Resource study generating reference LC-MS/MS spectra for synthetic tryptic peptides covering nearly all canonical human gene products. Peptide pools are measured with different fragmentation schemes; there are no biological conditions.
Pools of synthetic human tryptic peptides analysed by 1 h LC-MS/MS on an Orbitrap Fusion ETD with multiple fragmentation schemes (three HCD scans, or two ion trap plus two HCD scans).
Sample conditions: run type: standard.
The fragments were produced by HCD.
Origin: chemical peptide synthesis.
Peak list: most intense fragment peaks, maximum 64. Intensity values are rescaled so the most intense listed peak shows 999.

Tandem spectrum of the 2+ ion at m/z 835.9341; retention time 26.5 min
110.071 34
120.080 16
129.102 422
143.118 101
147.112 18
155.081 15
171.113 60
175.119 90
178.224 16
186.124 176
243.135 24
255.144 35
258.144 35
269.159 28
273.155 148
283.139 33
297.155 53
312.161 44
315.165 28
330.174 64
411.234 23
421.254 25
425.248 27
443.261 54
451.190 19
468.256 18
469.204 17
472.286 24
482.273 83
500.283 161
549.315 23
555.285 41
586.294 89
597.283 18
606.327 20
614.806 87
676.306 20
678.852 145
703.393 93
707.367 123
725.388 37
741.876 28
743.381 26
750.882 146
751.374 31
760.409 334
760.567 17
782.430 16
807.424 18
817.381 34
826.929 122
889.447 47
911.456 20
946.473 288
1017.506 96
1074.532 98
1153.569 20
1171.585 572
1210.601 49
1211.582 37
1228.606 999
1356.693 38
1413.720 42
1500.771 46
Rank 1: GISGKGPGAGEGPGGAFVR 0.99
PTMs: none
Bonds covered: 16 of 18
Order not shown by the fragments: G15-A16, F17-V18
Identified fragments: 175.119 y1, 421.254 y3, 549.315 y5, 606.327 y6, 703.393 y7, 760.409 y8, 889.447 y9, 946.473 y10, 1017.506 y11, 1074.532 y12, 1171.585 y13, 586.294 y13^2+, 1228.606 y14, 614.806 y14^2+, 1356.693 y15, 678.852 y15^2+, 1413.720 y16, 707.367 y16^2+, 1500.771 y17, 750.882 y17^2+, 807.424 y18^2+, 171.113 b2, 258.144 b3, 315.165 b4, 443.261 b5, 500.283 b6, 725.388 b9, 911.456 b11, 743.381 y8-NH3, 1153.569 y13-H2O, 1210.601 y14-H2O, 1211.582 y14-NH3, 741.876 y17-H2O^2+, 297.155 b4-H2O, 425.248 b5-H2O, 482.273 b6-H2O, 143.118 a2, 472.286 a6, 826.929 precursor-H2O^2+, 155.081 internal GP, 186.124 internal GK, 255.144 internal SGK-H2O, 273.155 internal SGK, 283.139 internal GPGA, 330.174 internal SGKG, 469.204 internal PGAGEG, 120.080 imm. F